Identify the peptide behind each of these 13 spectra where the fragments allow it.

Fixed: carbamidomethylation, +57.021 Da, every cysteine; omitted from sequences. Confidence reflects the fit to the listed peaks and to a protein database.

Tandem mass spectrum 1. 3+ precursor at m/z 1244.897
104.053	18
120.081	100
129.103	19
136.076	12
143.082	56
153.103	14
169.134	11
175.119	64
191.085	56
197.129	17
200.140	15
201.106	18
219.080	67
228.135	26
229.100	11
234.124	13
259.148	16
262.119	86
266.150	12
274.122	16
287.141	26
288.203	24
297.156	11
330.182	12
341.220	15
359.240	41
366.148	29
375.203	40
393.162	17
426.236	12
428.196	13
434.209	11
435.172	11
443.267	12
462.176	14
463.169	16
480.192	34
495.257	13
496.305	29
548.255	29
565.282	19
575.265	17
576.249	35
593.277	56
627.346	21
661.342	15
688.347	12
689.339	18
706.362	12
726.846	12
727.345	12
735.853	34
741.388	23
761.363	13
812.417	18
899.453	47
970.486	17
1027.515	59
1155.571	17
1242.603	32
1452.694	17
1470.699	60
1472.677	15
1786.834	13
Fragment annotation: 175.119 y1 | 288.203 y2 | 359.240 y3 | 496.305 y4 | 627.346 y5 | 741.388 y6 | 812.417 y7 | 899.453 y8 | 970.486 y9 | 1027.515 y10 | 1155.571 y11 | 1242.603 y12 | 1470.699 y14 | 735.853 y14++ | 1786.834 y18 | 219.080 b2 | 366.148 b3 | 480.192 b4 | 593.277 b5 | 706.362 b6 | 1452.694 y14-H2O | 726.846 y14-H2O++ | 727.345 y14-NH3++ | 462.176 b4-H2O | 463.169 b4-NH3 | 575.265 b5-H2O | 576.249 b5-NH3 | 688.347 b6-H2O | 689.339 b6-NH3 | 191.085 a2 | 565.282 a5 | 169.134 int PV-CO | 197.129 int PV | 200.140 int NL-CO | 201.106 int PM-CO | 228.135 int NL | 229.100 int PM | 234.124 int FN-CO | 262.119 int FN | 274.122 int LC | 341.220 int NLL | 375.203 int FNL | 393.162 int MFN | 426.236 int PVTGA | 104.053 imm M | 120.081 imm F
Interpretation: SMFNLLCVSETAQS(+79.97)PVTGASTPMSQGASANMHALR as its M+1 isotope - medium, 70% or SMFNLLCVS(+79.97)ETAQSPVTGASTPMSQGASANMHALR as its M+1 isotope - very low, 15% or SMFNLLCVSET(+79.97)AQSPVTGASTPMSQGASANMHALR as its M+1 isotope - very low, 5% or SMFNLLCVSETAQSPVT(+79.97)GASTPMSQGASANMHALR as its M+1 isotope - very low, 5%
The peaks do not settle the modification site.
Taxon: Neurospora crassa

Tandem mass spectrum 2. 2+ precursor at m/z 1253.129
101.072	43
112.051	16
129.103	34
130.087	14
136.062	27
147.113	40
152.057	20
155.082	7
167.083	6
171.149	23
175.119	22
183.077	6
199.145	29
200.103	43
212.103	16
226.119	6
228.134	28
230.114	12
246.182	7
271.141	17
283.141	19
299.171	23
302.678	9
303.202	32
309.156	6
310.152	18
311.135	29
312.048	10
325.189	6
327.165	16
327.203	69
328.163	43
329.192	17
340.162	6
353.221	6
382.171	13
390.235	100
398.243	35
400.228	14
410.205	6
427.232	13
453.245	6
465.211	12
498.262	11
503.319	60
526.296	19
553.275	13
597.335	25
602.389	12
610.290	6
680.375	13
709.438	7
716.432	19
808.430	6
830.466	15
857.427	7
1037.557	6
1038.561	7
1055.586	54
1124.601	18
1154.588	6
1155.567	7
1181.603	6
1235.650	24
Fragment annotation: 147.113 y1 | 246.182 y2 | 303.202 y3 | 390.235 y4 | 503.319 y5 | 602.389 y6 | 716.432 y7 | 830.466 y8 | 1055.586 y10 | 199.145 b2 | 327.203 b3 | 398.243 b4 | 526.296 b5 | 597.335 b6 | 129.103 y1-H2O | 130.087 y1-NH3 | 1038.561 y10-NH3 | 1124.601 y11-H3PO4 | 680.375 b7-H2O | 808.430 b8-H2O | 171.149 a2 | 200.103 int QA | 212.103 int TQ-H2O | 226.119 int PQ | 228.134 int VQ | 230.114 int TQ | 271.141 int AQA | 299.171 int VQA | 328.163 int QAQ | 340.162 int PQN | 427.232 int VQAQ | 553.275 int PQNNV | 101.072 imm Q
Interpretation: VVQAQATQQTVQS(+79.97)PQNNVISGVK as its M+1 isotope - fairly high, 95%
Elemental formula: C102H175N32O39P; Taxon: Neurospora crassa; Order not shown by the fragments: T7-S13, P14-Q15

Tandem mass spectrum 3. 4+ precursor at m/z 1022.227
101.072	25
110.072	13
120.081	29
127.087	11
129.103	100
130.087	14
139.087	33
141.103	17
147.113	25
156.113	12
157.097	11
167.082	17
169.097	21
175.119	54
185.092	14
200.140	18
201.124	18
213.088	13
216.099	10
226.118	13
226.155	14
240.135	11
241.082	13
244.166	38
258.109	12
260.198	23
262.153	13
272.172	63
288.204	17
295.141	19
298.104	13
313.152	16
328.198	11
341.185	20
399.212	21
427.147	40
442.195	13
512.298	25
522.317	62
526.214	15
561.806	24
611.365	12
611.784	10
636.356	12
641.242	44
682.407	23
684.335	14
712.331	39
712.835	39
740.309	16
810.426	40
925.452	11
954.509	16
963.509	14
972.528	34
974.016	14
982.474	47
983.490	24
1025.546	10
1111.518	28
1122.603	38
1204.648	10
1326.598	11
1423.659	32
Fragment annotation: 175.119 y1 | 288.204 y2 | 522.317 y4 | 636.356 y5 | 810.426 y7 | 925.452 y8 | 982.474 y9 | 1111.518 y10 | 1326.598 y12 | 1423.659 y13 | 712.331 y13++ | 200.140 b2 | 328.198 b3 | 611.784 y11-NH3++ | 684.335 b7-H3PO4 | 295.141 int PSQ-H2O | 313.152 int PSQ | 341.185 int PDK | 442.195 int EPSQ | 101.072 imm Q | 110.072 imm H | 712.835 y13++ iso1
Interpretation: AKQGTES(+79.97)PALATSSTPDKPASLAAGNEPSQEGDSSNPHIR as its M+2 isotope - low, 60% or AKQGTES(+79.97)PALATSSTPDKPASLAAGN(+0.98)EPSQEGDSSNPHIR as its M+1 isotope - very low, 15% or AKQGT(+79.97)ESPALATSSTPDKPASLAAGNEPSQEGDSSNPHIR as its M+2 isotope - very low, 10%
Taxon: Neurospora crassa

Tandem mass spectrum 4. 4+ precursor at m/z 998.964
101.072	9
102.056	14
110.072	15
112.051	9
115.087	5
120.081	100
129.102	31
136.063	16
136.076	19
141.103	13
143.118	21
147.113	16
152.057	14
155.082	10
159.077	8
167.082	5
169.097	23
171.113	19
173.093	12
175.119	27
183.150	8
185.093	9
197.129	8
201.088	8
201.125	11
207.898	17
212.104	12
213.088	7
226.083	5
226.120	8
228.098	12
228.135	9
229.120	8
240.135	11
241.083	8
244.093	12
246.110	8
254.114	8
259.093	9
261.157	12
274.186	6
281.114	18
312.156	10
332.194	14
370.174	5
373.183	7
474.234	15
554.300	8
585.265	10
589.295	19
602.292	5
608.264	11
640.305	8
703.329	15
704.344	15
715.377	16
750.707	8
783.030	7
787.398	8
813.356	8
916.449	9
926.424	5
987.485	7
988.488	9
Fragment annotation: 175.119 y1 | 813.356 y6 | 926.424 y7 | 585.265 y9++ | 246.110 b3 | 703.329 b8 | 373.183 y3-H3PO4 | 474.234 y4-H3PO4 | 602.292 y5-H3PO4 | 715.377 y6-H3PO4 | 228.098 b3-H2O | 370.174 b5-H2O | 101.072 imm Q | 102.056 imm E | 110.072 imm H
Interpretation: SSAAADSIANSNINTTHLDPVDAAIMNQDQIIQTES(+79.97)R as its M+1 isotope - medium, 70% or SSAAADSIANSNINTTHLDPVDAAIMNQDQIIQT(+79.97)ESR as its M+1 isotope - very low, 15%
The peaks do not settle the modification site.
Taxon: Neurospora crassa

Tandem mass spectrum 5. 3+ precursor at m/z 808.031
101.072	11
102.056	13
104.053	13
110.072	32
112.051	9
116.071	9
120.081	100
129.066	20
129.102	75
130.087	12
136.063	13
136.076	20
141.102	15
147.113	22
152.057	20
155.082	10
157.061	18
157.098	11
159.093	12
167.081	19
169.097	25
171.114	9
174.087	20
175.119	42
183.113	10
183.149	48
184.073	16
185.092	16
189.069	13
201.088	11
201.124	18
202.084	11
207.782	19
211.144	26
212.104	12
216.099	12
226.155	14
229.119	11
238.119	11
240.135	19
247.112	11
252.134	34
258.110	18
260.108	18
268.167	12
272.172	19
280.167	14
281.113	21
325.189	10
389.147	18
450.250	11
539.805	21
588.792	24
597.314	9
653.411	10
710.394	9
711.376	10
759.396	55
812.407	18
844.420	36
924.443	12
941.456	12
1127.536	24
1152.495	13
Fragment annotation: 175.119 y1 | 450.250 y4 | 597.314 y5 | 812.407 y7 | 941.456 y8 | 202.084 b2 | 924.443 y8-NH3 | 184.073 b2-H2O | 174.087 a2 | 102.056 imm E | 104.053 imm M | 120.081 imm F
Interpretation: NSPLSM(+15.99)LS(+79.97)PKDDVETNFAFGR as its M+1 isotope - low, 55% or NSPLS(+79.97)M(+15.99)LSPKDDVETNFAFGR as its M+1 isotope - very low, 10%
The peaks do not settle the modification site.

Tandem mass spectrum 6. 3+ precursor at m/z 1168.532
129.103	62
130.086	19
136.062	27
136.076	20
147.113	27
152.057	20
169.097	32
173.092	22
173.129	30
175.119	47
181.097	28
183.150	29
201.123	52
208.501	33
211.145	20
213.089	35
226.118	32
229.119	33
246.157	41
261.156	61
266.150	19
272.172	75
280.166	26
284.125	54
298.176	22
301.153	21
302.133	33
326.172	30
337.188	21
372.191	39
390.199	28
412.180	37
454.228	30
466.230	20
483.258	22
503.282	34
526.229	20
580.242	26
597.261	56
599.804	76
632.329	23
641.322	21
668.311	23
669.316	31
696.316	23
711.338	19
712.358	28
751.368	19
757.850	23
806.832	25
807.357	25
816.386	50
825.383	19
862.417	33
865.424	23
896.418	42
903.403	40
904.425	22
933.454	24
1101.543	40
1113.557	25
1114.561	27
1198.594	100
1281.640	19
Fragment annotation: 147.113 y1 | 261.156 y2 | 390.199 y3 | 503.282 y4 | 632.329 y5 | 862.417 y7 | 933.454 y8 | 1101.543 y10 | 1198.594 y11 | 599.804 y11++ | 229.119 b2 | 711.338 b7 | 825.383 b8 | 896.418 b9 | 129.103 y1-H2O | 130.086 y1-NH3 | 372.191 y3-H2O | 1281.640 y12-H3PO4 | 641.322 y12-H3PO4++ | 807.357 b8-H2O | 201.123 a2 | 266.150 int PPA | 284.125 int DAP | 302.133 int ATE | 326.172 int PLD | 337.188 int PPAA | 412.180 int PDAQ | 454.228 int PLDQ | 526.229 int PDAQN | 597.261 int PDAQNA
Interpretation: IDAPDAQNAPLDQSQLTGESAT(+79.97)PPAATEEIENK as its M+2 isotope - low, 50% or IDAPDAQNAPLDQSQ(+0.98)LTGESAT(+79.97)PPAATEEIENK as its M+1 isotope - very low, 20% or IDAPDAQNAPLDQ(+0.98)SQLTGESAT(+79.97)PPAATEEIENK as its M+1 isotope - very low, 15%
The extra dalton could be deamidation or an isotope peak.
Taxon: Neurospora crassa

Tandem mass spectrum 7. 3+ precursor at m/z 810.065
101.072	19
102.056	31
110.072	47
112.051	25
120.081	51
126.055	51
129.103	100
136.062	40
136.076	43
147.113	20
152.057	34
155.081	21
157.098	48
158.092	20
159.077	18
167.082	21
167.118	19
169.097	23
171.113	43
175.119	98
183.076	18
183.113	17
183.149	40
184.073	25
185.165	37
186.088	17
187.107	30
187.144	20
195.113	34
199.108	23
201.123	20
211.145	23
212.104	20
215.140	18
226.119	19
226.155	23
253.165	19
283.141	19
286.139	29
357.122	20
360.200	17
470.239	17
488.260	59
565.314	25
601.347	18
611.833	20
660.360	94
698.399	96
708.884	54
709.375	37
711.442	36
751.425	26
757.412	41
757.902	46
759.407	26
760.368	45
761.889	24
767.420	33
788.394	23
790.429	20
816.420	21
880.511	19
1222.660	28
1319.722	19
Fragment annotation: 175.119 y1 | 360.200 y4 | 488.260 y6 | 601.347 y7 | 698.399 y8 | 157.098 b2 | 286.139 b3 | 158.092 y1-NH3 | 767.420 y9-H3PO4 | 880.511 y10-H3PO4 | 1222.660 y14-H3PO4 | 611.833 y14-H3PO4++ | 1319.722 y15-H3PO4 | 660.360 y15-H3PO4++ | 708.884 y16-H3PO4++ | 757.412 y17-H3PO4++ | 129.103 a2 | 186.088 int AGG | 102.056 imm E
Interpretation: GVEMNAITPPPPSSALS(+79.97)PLGAAGGR as its M+1 isotope - high, 98%
Elemental formula: C101H168N29O36PS; Taxon: Neurospora crassa; Order not shown by the fragments: G1-V2, M4-S17, G20-A21, A22-G24

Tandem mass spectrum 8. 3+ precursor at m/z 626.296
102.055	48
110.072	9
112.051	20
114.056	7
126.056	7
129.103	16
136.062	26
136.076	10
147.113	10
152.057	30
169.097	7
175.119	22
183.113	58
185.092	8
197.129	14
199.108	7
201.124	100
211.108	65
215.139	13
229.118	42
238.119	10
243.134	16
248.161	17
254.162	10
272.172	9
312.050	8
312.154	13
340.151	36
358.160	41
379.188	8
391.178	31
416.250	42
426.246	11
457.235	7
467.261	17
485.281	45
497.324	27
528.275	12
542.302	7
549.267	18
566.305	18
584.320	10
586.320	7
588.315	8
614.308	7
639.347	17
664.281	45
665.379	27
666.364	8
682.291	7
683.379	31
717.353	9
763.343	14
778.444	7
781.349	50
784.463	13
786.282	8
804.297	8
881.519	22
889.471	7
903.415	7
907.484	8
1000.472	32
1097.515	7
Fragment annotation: 175.119 y1 | 588.315 y5 | 717.353 y6 | 903.415 y8 | 1000.472 y9 | 1097.515 y10 | 549.267 y10++ | 682.291 b6 | 457.235 y4-NH3 | 426.246 b4-H3PO4 | 584.320 b6-H3PO4 | 664.281 b6-H2O | 102.055 imm E
Interpretation: RSS(+79.97)LASPPPADENVAER as its M+1 isotope - low, 40% or RS(+79.97)SLASPPPADENVAER as its M+1 isotope - very low, 35% or RSSLAS(+79.97)PPPADENVAER as its M+1 isotope - very low, 10%
The peaks do not settle the modification site.
Taxon: Neurospora crassa

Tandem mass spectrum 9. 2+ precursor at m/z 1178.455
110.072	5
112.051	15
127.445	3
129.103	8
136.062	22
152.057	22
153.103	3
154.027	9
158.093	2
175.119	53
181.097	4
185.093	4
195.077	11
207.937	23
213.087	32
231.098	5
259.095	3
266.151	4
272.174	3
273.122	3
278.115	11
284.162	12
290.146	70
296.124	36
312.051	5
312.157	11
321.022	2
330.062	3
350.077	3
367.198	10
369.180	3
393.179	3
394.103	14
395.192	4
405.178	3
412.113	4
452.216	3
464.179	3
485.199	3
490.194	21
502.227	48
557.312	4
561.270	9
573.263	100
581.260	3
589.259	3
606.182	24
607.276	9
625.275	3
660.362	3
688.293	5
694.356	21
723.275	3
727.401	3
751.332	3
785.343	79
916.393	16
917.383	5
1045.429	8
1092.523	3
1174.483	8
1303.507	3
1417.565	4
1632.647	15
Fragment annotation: 175.119 y1 | 290.146 y2 | 405.178 y3 | 502.227 y4 | 573.263 y5 | 688.293 y6 | 785.343 y7 | 916.393 y8 | 1045.429 y9 | 1174.483 y10 | 1303.507 y11 | 1417.565 y12 | 1632.647 y15 | 231.098 b2 | 412.113 b3 | 158.093 y1-NH3 | 273.122 y2-NH3 | 485.199 y4-NH3 | 213.087 b2-H2O | 394.103 b3-H2O | 606.182 b5-H2O | 625.275 b6-H3PO4 | 259.095 int EE | 312.157 int PDV | 369.180 int PDVG
Interpretation: ETT(+79.97)PDVGSANEEEMPDAPDDR as its M+1 isotope - high, 98%
Elemental formula: C90H140N25O45PS; Taxon: Neurospora crassa; Order not shown by the fragments: E1-T2, P4-V6, G7-A9

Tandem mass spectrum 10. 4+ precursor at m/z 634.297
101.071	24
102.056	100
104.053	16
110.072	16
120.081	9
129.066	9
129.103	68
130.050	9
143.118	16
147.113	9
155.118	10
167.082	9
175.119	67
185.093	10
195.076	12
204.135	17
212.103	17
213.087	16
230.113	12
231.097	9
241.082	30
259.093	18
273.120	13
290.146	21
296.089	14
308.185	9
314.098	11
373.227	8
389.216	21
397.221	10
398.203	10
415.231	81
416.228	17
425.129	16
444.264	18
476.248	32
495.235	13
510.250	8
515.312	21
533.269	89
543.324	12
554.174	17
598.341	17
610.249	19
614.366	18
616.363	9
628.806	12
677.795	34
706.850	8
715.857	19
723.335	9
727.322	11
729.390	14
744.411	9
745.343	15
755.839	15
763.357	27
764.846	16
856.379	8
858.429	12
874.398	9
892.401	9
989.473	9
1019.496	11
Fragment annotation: 175.119 y1 | 290.146 y2 | 389.216 y3 | 476.248 y4 | 533.269 y5 | 763.357 y7 | 892.401 y8 | 610.249 b5 | 723.335 b6 | 764.846 b14++ | 273.120 y2-NH3 | 230.113 y4-NH3++ | 745.343 y7-H2O | 874.398 y8-H2O | 1019.496 b9-H3PO4 | 510.250 b9-H3PO4++ | 677.795 b12-H2O++ | 727.322 b13-H2O++ | 715.857 b14-H3PO4++ | 755.839 b14-H2O++ | 102.056 imm E | 110.072 imm H
Interpretation: IDEHDIARS(+79.97)PGTVGLEETGSVDR as its M+1 isotope - fairly high, 95% or IDEHDIARSPGT(+79.97)VGLEETGSVDR as its M+1 isotope - very low, 5%
The peaks do not settle the modification site.
Elemental formula: C101H166N31O43P; Taxon: Neurospora crassa; Order not shown by the fragments: I1-D5, A7-G14, E17-T18

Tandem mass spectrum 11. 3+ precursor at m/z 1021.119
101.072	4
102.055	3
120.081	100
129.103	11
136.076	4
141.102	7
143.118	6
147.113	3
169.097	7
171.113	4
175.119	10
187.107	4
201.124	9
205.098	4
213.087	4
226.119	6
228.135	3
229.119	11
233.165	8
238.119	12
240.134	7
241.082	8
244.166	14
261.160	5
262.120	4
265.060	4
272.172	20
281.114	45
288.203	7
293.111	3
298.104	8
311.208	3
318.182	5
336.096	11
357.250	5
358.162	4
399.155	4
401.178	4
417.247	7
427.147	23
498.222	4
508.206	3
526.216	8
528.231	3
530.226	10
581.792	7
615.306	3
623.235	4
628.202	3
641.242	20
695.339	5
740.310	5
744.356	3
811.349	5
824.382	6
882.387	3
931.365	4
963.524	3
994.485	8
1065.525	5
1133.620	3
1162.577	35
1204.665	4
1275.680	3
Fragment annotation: 175.119 y1 | 288.203 y2 | 417.247 y3 | 695.339 y5 | 824.382 y6 | 994.485 y8 | 1065.525 y9 | 1162.577 y10 | 581.792 y10++ | 265.060 b2 | 336.096 b3 | 628.202 b5 | 238.119 b3-H3PO4 | 401.178 b4-H3PO4 | 530.226 b5-H3PO4 | 226.119 int PAG | 358.162 int DEL | 528.231 int PSLDD | 101.072 imm Q | 102.055 imm E | 136.076 imm Y
Interpretation: S(+79.97)PAYEPSLDDGSGSDVQLPAGLEYDELR as its M+1 isotope - fairly high, 90%
Elemental formula: C128H195N32O53P; Taxon: Neurospora crassa; Order not shown by the fragments: S1-P2, Y4-E5, P6-L18, G21-L22, Y24-D25

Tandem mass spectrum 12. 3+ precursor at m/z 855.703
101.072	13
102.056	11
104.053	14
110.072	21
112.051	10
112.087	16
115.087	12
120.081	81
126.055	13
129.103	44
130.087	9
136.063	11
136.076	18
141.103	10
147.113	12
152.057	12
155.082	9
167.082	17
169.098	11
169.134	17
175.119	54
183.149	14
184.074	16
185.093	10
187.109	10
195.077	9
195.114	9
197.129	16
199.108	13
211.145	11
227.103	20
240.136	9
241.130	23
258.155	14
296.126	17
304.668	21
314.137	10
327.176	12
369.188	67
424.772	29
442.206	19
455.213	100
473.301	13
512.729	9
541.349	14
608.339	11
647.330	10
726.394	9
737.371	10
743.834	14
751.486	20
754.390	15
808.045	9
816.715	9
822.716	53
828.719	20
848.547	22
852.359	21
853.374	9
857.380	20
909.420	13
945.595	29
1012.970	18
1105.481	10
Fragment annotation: 175.119 y1 | 304.668 y4++ | 737.371 y5 | 369.188 y5++ | 909.420 y7 | 455.213 y7++ | 512.729 y8++ | 743.834 y12++ | 1012.970 y18++ | 258.155 b2 | 852.359 b8 | 241.130 b2-NH3 | 327.176 b3-H3PO4 | 442.206 b4-H3PO4 | 754.390 b8-H3PO4 | 822.716 parent-H3PO4+++ | 169.098 int SV-H2O | 183.149 int LP-CO | 187.109 int SV | 199.108 int PE-CO | 211.145 int LP | 227.103 int PE | 296.126 int PES-H2O | 314.137 int PES | 102.056 imm E | 112.087 imm R-NH3 | 120.081 imm F | 136.076 imm Y
Interpretation: TRS(+79.97)DGAALPESVFEDGDENYRR as its M+1 isotope - fairly high, 85%
Elemental formula: C103H159N32O43P; Taxon: Neurospora crassa; Order not shown by the fragments: T1-R2, S3-D4, G5-L8, P9-E10, S11-E14, G16-D17, N19-R21

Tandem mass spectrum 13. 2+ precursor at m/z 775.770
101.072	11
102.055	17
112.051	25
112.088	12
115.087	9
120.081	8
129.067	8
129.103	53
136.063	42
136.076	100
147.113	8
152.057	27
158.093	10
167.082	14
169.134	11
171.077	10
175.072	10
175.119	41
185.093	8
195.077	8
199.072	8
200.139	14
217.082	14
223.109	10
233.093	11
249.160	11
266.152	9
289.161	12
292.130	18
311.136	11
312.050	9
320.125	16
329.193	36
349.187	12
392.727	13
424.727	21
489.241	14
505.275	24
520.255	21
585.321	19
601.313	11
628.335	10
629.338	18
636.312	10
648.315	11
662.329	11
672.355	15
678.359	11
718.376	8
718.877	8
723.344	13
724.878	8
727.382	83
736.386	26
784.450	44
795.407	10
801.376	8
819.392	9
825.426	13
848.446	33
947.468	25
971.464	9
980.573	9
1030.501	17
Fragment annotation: 175.119 y1 | 349.187 y3 | 505.275 y5 | 636.312 y6 | 723.344 y7 | 158.093 y1-NH3 | 102.055 imm E | 112.088 imm R-NH3
Interpretation: GS(+79.97)DDEDESMGVSSR - medium, 65%

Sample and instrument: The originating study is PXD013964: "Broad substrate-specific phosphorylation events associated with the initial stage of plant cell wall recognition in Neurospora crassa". This one is from Neurospora crassa. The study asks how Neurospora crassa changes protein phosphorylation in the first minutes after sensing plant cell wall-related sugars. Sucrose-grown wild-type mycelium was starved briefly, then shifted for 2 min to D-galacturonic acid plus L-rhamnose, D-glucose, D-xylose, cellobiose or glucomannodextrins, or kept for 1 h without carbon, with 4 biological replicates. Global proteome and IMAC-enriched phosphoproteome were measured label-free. Enzymatic digestion was performed using trypsin. Instrument: Q Exactive.